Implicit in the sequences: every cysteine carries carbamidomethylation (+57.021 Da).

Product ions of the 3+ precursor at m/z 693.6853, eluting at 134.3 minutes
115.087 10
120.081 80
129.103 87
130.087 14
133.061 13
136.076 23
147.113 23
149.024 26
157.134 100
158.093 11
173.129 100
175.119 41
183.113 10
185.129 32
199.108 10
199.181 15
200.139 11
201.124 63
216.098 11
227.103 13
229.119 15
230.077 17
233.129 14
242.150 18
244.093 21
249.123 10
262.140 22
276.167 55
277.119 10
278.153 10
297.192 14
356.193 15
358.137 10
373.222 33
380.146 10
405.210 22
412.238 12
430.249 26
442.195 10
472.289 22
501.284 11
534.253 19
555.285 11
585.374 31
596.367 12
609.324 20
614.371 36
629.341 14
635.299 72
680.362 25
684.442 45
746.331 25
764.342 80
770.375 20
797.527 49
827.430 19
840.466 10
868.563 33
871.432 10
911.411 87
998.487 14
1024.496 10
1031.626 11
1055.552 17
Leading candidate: ALGMKLPETNLFETEETR (prob. 99%)
Modifications: none
Monoisotopic mass: 2078.0354 Da
Error: -0.6 ppm
Explained intensity: 47%
Bonds covered: 13 of 17
From protein: Lysine--tRNA ligase (KARS1, Q15046)
Location: 403-420
Precursor neutral mass: 2078.034 Da
Fragment annotation: 120.081 Imm-F, 157.134 a2, 158.093 y1-NH3, 175.119 y1, 185.129 b2, 199.108 int(PE-CO), 216.098 int(TN), 227.103 int(PE), 242.150 b3, 249.123 int(FE-CO), 276.167 y2, 277.119 int(FE), 405.210 y3, 430.249 int(LGMK), 442.195 int(PETN), 501.284 b5, 534.253 y4, 614.371 b6, 635.299 y5, 746.331 y6-H2O, 764.342 y6, 840.466 b8, 911.411 y7, 1024.496 y8, 1055.552 b10

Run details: The sample is from Homo sapiens. Sample details: strain: HUVEC (primary human umbilical vein endothelial cells); material: endothelial cells; treatment: interleukin 1-beta; extract: nuclear protein fraction; method: label-free DDA, Q Exactive. Proteins were subjected to digestion with trypsin. Frag. method: HCD.